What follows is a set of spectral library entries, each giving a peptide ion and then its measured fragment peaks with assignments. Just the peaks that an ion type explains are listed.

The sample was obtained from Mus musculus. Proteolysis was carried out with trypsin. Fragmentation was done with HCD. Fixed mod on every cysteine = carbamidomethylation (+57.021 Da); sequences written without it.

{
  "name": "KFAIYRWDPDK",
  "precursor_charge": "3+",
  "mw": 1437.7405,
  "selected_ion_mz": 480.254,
  "ions": [[101.108,4,"a1+"],[112.087,2,"Imm-R-NH3"],[120.081,48,"Imm-F"],[129.102,100,"y1-H2O+"],[130.086,34,"y1-NH3+"],[136.076,24,"Imm-Y"],[147.113,41,"y1+"],[159.092,4,"Imm-W"],[244.129,4,"y2-H2O+"],[258.160,4,"b2-H2O+"],[259.144,4,"b2-NH3+"],[262.140,26,"y2+"],[330.181,3,"b3-NH3+"],[332.196,3,"FAI internal"],[341.182,7,"y3-H2O+"],[359.192,51,"y3+"],[458.215,3,"RWD internal"],[504.293,4,"AIYR internal"],[582.295,4,"y9++"],[621.278,13,"YRWD internal"],[979.462,6,"y7+"],[1092.551,5,"y8+"]]
}
Probability: 0.99

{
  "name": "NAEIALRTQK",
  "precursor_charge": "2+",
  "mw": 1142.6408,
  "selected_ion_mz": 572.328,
  "ions": [[102.055,20,"Imm-E"],[129.102,43,"y1-H2O+"],[130.086,23,"y1-NH3+"],[147.113,36,"y1+"],[158.092,100,"a2+"],[169.061,10,"b2-NH3+"],[186.087,76,"b2+"],[315.130,42,"b3+"],[645.402,41,"y5+"],[716.441,87,"y6+"],[829.523,65,"y7+"],[958.564,38,"y8+"]]
}
Probability: 0.99

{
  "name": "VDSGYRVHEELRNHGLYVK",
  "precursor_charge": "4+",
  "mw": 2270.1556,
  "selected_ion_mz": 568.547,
  "ions": [[110.072,20,"Imm-H"],[129.102,71,"y1-H2O+"],[130.086,81,"y1-NH3+"],[136.076,100,"Imm-Y"],[147.113,77,"y1+"],[187.108,45,"a2+"],[215.103,28,"b2+"],[246.181,35,"y2+"],[409.245,12,"y3+"],[464.225,4,"SGYR internal"],[550.322,9,"y9++"],[583.952,9,"b15+++"],[657.346,4,"y16+++"],[679.364,6,"y11++"],[686.359,26,"y17+++"],[724.702,34,"y18+++"],[1013.491,4,"b17++"],[1013.996,8,"b17++ M+1"]]
}
Probability: 0.99